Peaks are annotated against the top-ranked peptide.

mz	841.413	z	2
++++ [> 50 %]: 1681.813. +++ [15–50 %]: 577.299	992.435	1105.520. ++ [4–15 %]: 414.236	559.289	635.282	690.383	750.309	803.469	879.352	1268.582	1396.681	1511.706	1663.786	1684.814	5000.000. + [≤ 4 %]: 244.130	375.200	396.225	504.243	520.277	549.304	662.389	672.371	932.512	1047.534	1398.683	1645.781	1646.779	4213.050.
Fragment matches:
y3	375.200
y4	504.243
y5	635.282
y6	750.309
y7	879.352
y8	992.435
y9	1105.520
y10	1268.582
y11	1396.681
y12	1511.706
b4	414.236
b5	577.299
b6	690.383
b7	803.469
b8	932.512
b9	1047.534
b4-H2O	396.225
b5-H2O	559.289
b6-H2O	672.371
a5	549.304
a6	662.389
parent	1681.813
int. DK	244.130
int. IDKY	520.277
Candidate: GIDKYIIEDMEEAR - 99%
Elemental formula: C72H116N18O26S; Matched intensity: 88%; Bond coverage: 10 of 13; Order not shown by the fragments: G1-I2, E12-R14

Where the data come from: The biological material was derived from Adineta vaga. Recorded for this sample: material: whole animal soluble protein extract. The enzyme used for digestion was trypsin. Run on timsTOF Pro.